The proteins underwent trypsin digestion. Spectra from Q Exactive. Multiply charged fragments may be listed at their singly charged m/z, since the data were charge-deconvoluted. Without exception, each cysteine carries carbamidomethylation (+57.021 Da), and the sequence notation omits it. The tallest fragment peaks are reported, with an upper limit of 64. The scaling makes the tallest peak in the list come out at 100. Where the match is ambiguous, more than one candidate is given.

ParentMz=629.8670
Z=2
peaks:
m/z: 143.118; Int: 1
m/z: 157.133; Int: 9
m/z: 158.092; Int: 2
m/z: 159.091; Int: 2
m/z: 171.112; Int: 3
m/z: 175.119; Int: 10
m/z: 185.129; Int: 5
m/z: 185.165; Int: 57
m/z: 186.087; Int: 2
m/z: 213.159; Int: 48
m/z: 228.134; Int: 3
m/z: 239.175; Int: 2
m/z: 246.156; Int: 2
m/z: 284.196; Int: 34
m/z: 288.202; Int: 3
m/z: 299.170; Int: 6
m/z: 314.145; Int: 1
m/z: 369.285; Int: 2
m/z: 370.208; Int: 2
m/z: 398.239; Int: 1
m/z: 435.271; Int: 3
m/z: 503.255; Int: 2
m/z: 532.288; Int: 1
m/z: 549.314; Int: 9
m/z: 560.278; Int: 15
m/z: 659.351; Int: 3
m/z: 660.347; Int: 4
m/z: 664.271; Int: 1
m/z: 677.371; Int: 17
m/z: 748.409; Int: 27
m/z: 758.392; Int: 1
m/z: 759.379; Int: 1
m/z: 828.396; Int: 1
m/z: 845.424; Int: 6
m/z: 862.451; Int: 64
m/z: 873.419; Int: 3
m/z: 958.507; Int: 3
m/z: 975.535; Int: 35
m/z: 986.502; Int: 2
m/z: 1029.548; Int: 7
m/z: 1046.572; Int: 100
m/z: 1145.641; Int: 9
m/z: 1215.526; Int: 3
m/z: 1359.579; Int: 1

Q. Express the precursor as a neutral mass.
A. Using (m/z − 1.00728) × 2, the mass is 1257.719 Da.

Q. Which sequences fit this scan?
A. IVALNAQNFLR 0.99

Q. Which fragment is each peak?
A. internal VA-CO (143.118); internal AL-CO (157.133); y1-NH3 (158.092); internal VA (171.112); y1 (175.119); internal AL (185.129); a2 (185.165); internal NA (186.087); b2 (213.159); internal LN (228.134); b3 (284.196); y2 (288.202); internal ALN (299.170); internal NAQ (314.145); internal ALNA (370.208); internal VALN (398.239); y3 (435.271); y4-NH3 (532.288); y4 (549.314); y5-NH3 (660.347); y5 (677.371); y6 (748.409); y7-NH3 (845.424); y7 (862.451); y8-NH3 (958.507); y8 (975.535); y9-NH3 (1029.548); y9 (1046.572); y10 (1145.641)

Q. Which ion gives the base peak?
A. That peak, m/z 1046.572, is y9: the last 9 residues (ALNAQNFLR), charge 1+.

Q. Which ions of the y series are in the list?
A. y1, y2, y3, y4, y5, y6, y7, y8, y9 and y10.